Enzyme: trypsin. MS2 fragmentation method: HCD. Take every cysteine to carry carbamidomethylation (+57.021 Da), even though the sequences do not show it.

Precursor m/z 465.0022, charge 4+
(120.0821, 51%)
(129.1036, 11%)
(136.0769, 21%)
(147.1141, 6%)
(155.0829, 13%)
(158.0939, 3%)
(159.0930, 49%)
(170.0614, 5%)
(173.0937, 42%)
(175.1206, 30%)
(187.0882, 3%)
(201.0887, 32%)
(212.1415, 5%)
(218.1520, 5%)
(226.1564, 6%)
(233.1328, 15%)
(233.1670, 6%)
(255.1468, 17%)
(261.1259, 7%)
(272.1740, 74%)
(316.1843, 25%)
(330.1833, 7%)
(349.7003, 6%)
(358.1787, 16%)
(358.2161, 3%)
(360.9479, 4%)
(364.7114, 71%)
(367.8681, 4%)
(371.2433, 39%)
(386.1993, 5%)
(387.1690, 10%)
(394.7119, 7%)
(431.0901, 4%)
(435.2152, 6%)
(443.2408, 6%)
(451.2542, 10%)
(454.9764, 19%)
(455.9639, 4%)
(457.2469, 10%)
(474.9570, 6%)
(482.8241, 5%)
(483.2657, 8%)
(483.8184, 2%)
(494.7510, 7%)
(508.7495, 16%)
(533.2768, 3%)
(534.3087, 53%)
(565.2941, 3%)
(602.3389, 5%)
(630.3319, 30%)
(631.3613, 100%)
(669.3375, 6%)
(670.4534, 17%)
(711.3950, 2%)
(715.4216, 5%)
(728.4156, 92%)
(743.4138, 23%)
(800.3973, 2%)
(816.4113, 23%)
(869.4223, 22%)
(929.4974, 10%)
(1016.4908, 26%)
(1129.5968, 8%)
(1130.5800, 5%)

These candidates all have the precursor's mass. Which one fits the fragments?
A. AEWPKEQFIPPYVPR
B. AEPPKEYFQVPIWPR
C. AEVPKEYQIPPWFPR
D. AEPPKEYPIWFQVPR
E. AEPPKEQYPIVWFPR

A, peptide AEWPKEQFIPPYVPR. For the b and y ions, the match counts are 15 for A, 3 for B, 3 for C, 4 for D and 3 for E.

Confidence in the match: confident
Identified fragments: 631.3613 (y5), 728.4156 (y6), 272.1740 (y2), 364.7114 (y6^2+), 534.3087 (y4), 120.0821 (immonium F), 159.0930 (immonium W), 173.0937 (a2), 371.2433 (y3), 201.0887 (b2), 630.3319 (internal PKEQF), 175.1206 (y1), 1016.4908 (b8), 316.1843 (y5^2+), 743.4138 (internal PKEQFI), 869.4223 (b7), 136.0769 (immonium Y), 255.1468 (y2-17), 508.7495 (b8^2+), 358.1787 (internal PPY), 233.1328 (internal PY-28), 457.2469 (internal PPYV), 387.1690 (b3), 261.1259 (internal PY), 226.1564 (internal PK), 435.2152 (b7^2+), 358.2161 (internal FIP), 565.2941 (b9^2+), 158.0939 (y1-17), 533.2768 (internal KEQF), 711.3950 (y6-17)